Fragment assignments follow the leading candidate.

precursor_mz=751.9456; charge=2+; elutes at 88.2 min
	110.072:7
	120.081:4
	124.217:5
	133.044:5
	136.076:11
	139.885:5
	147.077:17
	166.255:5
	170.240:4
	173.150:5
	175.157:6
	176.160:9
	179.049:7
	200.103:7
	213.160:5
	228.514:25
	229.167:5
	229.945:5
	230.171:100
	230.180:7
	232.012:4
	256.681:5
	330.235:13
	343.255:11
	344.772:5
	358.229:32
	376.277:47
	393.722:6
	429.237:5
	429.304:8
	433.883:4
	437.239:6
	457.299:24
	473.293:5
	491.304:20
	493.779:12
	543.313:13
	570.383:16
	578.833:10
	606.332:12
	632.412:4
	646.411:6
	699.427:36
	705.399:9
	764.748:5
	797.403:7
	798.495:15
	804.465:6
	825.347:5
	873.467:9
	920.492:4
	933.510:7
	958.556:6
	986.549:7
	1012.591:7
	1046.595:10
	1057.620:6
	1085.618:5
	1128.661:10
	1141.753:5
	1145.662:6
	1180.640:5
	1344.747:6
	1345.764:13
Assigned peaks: 230.17: intact tag, 330.24: a1, 358.23: b1, 376.28: y1, 429.30: a2, 457.30: b2, 570.38: b3, 699.43: b4, 804.47: y5, 933.51: y6, 1046.60: y7, 1128.66: y8-NH3, 1145.66: y8
Match: [TMT6plex]-QVLENLNSK[TMT6plex] (prob. 0.95)
Mods: a TMT 6/10/11-plex tag on the N-terminus and a TMT 6/10/11-plex tag on K9
Chemical formula: C60[13C]8H117N15[15N]2O20
Error: -6.9 ppm
Explained intensity: 45%
Backbone bonds with an ion: 5 of 8
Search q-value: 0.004
Protein's organism: Saccharomyces cerevisiae
Order taken from the database: N5-S8

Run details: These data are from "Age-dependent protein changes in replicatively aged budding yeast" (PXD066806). The analysed material came from Saccharomyces cerevisiae. Sample conditions: strain: BY4743 (diploid); material: isolated nuclei. The digesting enzyme was trypsin. The instrument was Q Exactive.